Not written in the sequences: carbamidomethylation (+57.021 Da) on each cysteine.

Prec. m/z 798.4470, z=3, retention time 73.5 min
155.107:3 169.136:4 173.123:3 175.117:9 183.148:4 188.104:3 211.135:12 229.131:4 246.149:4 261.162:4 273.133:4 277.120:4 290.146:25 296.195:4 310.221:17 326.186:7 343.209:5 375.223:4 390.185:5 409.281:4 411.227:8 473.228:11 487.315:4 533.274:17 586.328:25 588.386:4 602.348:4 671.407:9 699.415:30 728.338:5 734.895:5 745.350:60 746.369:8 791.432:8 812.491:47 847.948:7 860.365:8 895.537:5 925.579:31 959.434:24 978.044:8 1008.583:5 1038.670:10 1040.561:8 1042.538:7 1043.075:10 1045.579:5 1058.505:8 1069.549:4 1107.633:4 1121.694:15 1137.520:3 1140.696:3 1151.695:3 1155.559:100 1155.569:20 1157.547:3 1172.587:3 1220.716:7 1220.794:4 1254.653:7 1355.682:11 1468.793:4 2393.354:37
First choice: LPVEFLLLLTVPVVDPDKDDR [secure]
Error: -2.6 ppm
Explained intensity: 58%
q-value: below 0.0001
Neutral mass: 2392.319 Da
Residues the ladder does not order: L1-E4, P16-D17, K18-D19
Fragment matches: 175.117 = y1, 290.146 = y2, 533.274 = y4, 745.350 = y6, 860.365 = y7, 959.434 = y8, 1058.505 = y9, 1155.569 = y10, 1254.653 = y11, 1355.682 = y12, 1468.793 = y13, 734.895 = y13++, 791.432 = y14++, 978.044 = y17++, 586.328 = b5, 699.415 = b6, 812.491 = b7, 925.579 = b8, 1038.670 = b9, 1121.694 = b10-H2O, 183.148 = a2, 2393.354 = precursor, 261.162 = internal-FL, 277.120 = internal-EF, 411.227 = internal-PVVD

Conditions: Proteolytic enzyme: trypsin.